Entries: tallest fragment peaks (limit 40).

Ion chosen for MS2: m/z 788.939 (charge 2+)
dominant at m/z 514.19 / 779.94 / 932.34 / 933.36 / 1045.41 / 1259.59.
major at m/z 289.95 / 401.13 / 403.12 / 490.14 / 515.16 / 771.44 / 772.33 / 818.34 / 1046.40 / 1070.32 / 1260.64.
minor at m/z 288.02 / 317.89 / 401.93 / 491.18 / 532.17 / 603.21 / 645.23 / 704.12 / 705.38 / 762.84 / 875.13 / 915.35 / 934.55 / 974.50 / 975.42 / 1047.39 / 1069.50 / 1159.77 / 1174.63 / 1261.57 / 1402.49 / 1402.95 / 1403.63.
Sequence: [Carbamidomethyl]-FITIINNTLSDIR, 0.65
Observed mass: 1575.863 Da
Peak identities: 288.02: y2; 289.95: a2; 401.13: b3-H2O; 403.12: y3; 490.14: y4; 491.18: y4 iso1; 514.19: b4-H2O; 515.16: b4-H2O iso1; 532.17: b4; 603.21: y5; 645.23: b5; 704.12: y6; 779.94: p-H2O^2; 818.34: y7; 915.35: y8-NH3; 932.34: y8; 933.36: y8 iso1; 974.50: b8; 1045.41: y9; 1046.40: y9 iso1; 1069.50: b9-H2O; 1174.63: b10; 1259.59: y11; 1260.64: y11 iso1; 1402.49: b12

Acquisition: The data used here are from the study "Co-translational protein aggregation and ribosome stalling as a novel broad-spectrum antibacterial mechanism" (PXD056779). Origin (species): Escherichia coli. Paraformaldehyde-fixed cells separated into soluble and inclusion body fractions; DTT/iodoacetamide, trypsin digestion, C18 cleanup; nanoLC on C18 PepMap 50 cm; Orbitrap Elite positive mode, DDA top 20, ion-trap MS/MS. Sample details: material: cells. Protease: trypsin. The experiment used LTQ Orbitrap Elite as its mass spectrometer. MS2 resolution: low (0.5 m/z tolerance).